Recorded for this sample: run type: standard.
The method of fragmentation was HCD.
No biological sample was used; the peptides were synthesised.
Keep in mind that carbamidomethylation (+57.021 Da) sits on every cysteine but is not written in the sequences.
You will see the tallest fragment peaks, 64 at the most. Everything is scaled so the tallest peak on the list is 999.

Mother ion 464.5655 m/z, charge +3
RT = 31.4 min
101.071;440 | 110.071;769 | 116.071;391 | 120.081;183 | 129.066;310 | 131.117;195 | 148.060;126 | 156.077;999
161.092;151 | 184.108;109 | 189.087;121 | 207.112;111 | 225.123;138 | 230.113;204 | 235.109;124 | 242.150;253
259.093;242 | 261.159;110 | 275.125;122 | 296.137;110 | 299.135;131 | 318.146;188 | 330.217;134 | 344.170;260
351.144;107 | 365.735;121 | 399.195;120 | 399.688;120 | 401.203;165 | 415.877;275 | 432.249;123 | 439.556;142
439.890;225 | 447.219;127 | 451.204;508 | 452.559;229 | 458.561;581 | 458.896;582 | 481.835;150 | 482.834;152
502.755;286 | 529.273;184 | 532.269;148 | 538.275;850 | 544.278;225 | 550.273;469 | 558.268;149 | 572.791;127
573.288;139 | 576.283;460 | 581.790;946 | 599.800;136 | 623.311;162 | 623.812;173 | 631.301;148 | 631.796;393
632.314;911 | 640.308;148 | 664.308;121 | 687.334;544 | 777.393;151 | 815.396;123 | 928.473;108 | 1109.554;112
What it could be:
1) GATSFLQHVTGHH, 99%
Measured neutral mass: 1390.675 Da
Order taken from the database: G1-A2, T10-H12
Fragment annotation:
101.071: a2
110.071: Imm-H
120.081: Imm-F
129.066: b2
156.077: y1
161.092: internal TS-CO
189.087: internal TS
207.112: internal SF-CO
230.113: b3
235.109: internal SF
242.150: internal LQ
261.159: internal FL
275.125: y2-H2O
296.137: internal TGH
299.135: b4-H2O
344.170: y6++
399.195: y7-H2O++
399.688: y7-NH3++
451.204: y4
458.561: p-H2O+++
458.896: p-H2O+++ M+1
529.273: y9-H2O++
538.275: y9++
550.273: y5
572.791: y10-H2O++
573.288: y10-H2O++ M+1
581.790: y10++
623.311: y11-H2O++
623.812: y11-H2O++ M+1
632.314: y11++
687.334: y6
815.396: y7
928.473: y8